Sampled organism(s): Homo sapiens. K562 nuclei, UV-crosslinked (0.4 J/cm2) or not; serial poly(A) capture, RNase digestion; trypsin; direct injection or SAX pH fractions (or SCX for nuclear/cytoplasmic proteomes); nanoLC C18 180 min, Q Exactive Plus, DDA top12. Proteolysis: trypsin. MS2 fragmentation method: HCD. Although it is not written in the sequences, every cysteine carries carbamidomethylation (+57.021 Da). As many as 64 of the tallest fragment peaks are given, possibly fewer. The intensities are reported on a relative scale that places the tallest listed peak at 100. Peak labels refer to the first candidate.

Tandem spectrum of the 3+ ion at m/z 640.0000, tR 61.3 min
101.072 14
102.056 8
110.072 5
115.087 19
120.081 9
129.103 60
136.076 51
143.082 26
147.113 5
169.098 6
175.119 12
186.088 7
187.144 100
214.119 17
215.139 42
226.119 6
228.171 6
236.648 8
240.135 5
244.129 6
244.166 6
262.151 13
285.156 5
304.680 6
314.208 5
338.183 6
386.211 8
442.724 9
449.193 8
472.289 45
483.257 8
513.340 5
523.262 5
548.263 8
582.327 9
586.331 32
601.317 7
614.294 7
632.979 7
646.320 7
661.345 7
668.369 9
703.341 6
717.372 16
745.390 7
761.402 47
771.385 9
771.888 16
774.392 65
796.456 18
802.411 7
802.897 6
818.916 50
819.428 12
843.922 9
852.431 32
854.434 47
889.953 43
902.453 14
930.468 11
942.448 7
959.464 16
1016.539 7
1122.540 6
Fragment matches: [(175.119, "y1 +R"), (262.151, "y2 +S"), (472.289, "y4 +PI"), (236.648, "y4^2"), (586.331, "y5 +N"), (717.372, "y6 +M"), (774.392, "y7 +G"), (902.453, "y8 +Q"), (1122.540, "y10 +YG"), (802.897, "y15^2"), (852.431, "y16^2 +V"), (215.139, "b2 +TI"), (314.208, "b3 +V"), (513.340, "b5 +KA"), (796.456, "b8 +GPE"), (1016.539, "b10 +YG"), (601.317, "b12^2 +QG"), (285.156, "y5-NH3^2"), (442.724, "y8-H2O^2"), (942.448, "y9-NH3"), (843.922, "y16-NH3^2"), (187.144, "a2"), (186.088, "int GQ"), (226.119, "int AGP"), (228.171, "int VK"), (101.072, "imm(Q)"), (102.056, "imm(E)"), (136.076, "imm(Y)")]
Rank 1: TIVKAGPEYGQGMNPISR
Certainty: 99%
Molecular formula: C83H136N24O26S; Backbone bonds with an ion: 11 of 17; Order not shown by the fragments: T1-I2, K4-A5, G6-E8, Y9-G10, P15-I16